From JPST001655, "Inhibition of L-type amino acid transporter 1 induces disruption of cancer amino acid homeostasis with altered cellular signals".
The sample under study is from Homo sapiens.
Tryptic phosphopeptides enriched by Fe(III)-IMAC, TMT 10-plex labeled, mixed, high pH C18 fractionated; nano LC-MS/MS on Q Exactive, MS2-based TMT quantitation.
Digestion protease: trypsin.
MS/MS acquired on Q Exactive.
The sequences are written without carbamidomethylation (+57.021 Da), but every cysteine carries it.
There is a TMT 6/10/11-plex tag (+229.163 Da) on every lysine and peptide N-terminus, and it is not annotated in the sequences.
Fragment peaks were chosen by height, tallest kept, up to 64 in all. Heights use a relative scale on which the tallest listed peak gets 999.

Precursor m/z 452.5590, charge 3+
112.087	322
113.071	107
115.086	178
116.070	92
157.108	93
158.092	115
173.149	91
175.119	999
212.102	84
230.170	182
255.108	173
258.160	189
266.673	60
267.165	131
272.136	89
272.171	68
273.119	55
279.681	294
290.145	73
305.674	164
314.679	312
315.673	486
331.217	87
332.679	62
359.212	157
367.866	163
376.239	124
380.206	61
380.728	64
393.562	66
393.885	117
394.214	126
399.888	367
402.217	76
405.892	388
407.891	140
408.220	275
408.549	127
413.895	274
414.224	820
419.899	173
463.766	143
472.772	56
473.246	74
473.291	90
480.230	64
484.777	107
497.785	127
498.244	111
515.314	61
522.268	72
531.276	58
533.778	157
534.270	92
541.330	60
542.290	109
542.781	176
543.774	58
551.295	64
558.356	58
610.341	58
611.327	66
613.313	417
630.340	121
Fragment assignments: {"y1 +R": 175.12, "y2 +D": 290.15, "b1 +E": 359.21, "b2 +R": 515.31, "b2^2": 258.16, "b3 +D": 630.34, "b3^2": 315.67, "y1-18": 157.11, "y1-17": 158.09, "y2-18": 272.14, "y2-17": 273.12, "y5-98^2": 314.68, "b3-17": 613.31, "b6-98^2": 484.78, "b7-98^2": 542.29, "a1": 331.22, "parent-98^3": 419.90, "imm. R-17": 112.09, "whole tag": 230.17}
Call: ERDLS(ph)RDR, probability 98%
Modifications: phosphorylation on S5
Formula: C48[13C]4H92N18[15N]O21P
Intensity explained: 40%
Bonds covered: 5 of 7
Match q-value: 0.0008
Protein: Tight junction protein 2 (TJP2, Q9UDY2)
Organism: Homo sapiens